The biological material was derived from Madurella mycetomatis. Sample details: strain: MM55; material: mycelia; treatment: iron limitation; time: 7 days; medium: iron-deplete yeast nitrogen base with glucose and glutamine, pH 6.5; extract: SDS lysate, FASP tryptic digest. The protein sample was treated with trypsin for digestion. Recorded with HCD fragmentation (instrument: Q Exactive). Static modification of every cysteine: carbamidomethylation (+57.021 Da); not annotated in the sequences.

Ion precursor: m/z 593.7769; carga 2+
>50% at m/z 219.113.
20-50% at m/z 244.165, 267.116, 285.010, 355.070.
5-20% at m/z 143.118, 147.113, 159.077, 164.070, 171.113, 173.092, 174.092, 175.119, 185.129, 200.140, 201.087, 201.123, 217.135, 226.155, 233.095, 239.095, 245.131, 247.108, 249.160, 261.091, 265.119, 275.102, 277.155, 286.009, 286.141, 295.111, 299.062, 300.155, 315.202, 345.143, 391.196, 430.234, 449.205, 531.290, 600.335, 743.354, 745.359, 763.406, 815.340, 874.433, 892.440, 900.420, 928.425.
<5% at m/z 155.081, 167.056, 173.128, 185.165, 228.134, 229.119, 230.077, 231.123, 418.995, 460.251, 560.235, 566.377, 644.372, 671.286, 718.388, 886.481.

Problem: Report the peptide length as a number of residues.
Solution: 10 residues.

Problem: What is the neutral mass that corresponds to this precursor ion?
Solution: Neutral mass = 2 × (m/z − 1.00728) = 1185.539 Da.

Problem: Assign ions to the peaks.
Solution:
* 147.113 = y1 +K
* 244.165 = y2 +P
* 315.202 = y3 +A
* 430.234 = y4 +D
* 600.335 = y6 +GL
* 892.440 = y8 +EY
* 295.111 = b2 +YM
* 226.155 = y2-H2O
* 874.433 = y8-H2O
* 267.116 = a2
* 286.141 = int GLD
* 300.155 = int LDA
* 449.205 = int YGLD

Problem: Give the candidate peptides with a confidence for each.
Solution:
1. YMEYGLDAPK	99%

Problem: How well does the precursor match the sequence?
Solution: Since the calculated m/z is 593.7761, the error works out to +1.4 ppm.

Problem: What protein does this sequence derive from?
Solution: asparagine synthase (glutamine-hydrolyzing) (MMYC01_203160, A0A175VYN5), residues 106 to 115.

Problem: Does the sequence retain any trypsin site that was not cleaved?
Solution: None were missed.

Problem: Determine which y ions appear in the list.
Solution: y1, y2, y3, y4, y6 and y8.